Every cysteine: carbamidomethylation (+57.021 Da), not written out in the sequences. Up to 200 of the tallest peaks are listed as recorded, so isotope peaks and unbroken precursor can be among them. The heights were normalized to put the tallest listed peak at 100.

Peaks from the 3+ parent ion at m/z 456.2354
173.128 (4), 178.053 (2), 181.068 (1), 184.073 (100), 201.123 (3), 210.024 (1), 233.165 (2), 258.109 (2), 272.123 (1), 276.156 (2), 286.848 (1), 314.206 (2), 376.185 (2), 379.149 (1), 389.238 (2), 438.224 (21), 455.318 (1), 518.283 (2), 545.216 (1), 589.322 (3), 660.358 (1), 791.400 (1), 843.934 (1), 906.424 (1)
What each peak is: 276.156 -> y2 +EK; 389.238 -> y3 +I; 518.283 -> y4 +E; 589.322 -> y5 +A; 660.358 -> y6 +A; 791.400 -> y7 +M; 906.424 -> y8 +D; 201.123 -> b2 +SL; 314.206 -> b3 +L; 173.128 -> a2
First choice: SLLFDMAAEIEK - 0.90
Theoretical neutral mass: 1365.6850 Da
Explained intensity: 12%
Source protein: Angiotensinogen (ANGT, B5X4A7)
Protein positions: 368-379
Measured neutral mass: 1365.684 Da
Residues whose order the peaks leave open: S1-L2, E11-K12

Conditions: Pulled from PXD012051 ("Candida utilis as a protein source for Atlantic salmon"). Sample origin: Salmo salar. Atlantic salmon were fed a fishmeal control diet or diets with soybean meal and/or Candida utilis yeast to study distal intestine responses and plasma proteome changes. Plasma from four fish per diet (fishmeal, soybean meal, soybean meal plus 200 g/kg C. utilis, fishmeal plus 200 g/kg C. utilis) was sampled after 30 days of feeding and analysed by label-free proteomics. Sample conditions: material: blood plasma. Protease used: trypsin. Instrument: Q Exactive.